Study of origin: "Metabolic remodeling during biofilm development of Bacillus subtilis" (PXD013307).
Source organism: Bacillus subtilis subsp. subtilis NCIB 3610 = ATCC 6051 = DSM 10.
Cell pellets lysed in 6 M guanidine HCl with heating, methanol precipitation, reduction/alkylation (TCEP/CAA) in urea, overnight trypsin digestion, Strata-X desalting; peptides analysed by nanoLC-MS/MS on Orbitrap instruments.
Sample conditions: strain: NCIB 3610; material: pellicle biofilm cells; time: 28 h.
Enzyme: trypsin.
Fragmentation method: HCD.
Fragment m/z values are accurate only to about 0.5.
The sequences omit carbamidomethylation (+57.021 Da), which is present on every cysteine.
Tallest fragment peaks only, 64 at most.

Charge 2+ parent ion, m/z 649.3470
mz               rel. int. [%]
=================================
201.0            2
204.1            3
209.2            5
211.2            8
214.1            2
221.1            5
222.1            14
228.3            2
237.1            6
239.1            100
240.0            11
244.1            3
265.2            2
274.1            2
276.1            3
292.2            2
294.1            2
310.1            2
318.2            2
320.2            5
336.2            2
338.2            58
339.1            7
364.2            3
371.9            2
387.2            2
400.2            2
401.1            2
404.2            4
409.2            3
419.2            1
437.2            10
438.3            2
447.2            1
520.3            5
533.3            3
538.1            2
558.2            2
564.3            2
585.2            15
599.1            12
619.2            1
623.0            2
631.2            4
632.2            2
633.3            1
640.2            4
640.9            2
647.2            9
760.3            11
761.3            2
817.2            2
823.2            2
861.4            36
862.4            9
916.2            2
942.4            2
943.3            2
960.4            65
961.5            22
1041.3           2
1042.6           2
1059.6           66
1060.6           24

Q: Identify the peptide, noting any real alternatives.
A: THVVTLNEQTR
How sure: very strong, 99%

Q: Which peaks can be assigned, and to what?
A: a2 = 211.2; b2-H2O = 221.1; b2 = 239.1; y2 = 276.1; a3 = 310.1; b3-H2O = 320.2; b3 = 338.2; y3 = 404.2; a4 = 409.2; b4 = 437.2; b4 iso1 = 438.3; b5-H2O = 520.3; y4 = 533.3; b5 = 538.1; y10(2+) = 599.1; y5 = 647.2; y6 = 760.3; y6 iso1 = 761.3; y7 = 861.4; y7 iso1 = 862.4; y8-NH3 = 943.3; y8 = 960.4; y8 iso1 = 961.5; y9-NH3 = 1042.6; y9 = 1059.6; y9 iso1 = 1060.6

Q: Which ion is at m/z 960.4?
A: The signal at m/z 960.4 is annotated y8: the last 8 residues (VTLNEQTR), charge 1+.

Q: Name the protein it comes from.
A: Glucosamine-6-phosphate deaminase 1 (nagB, O35000), residues 152 to 162.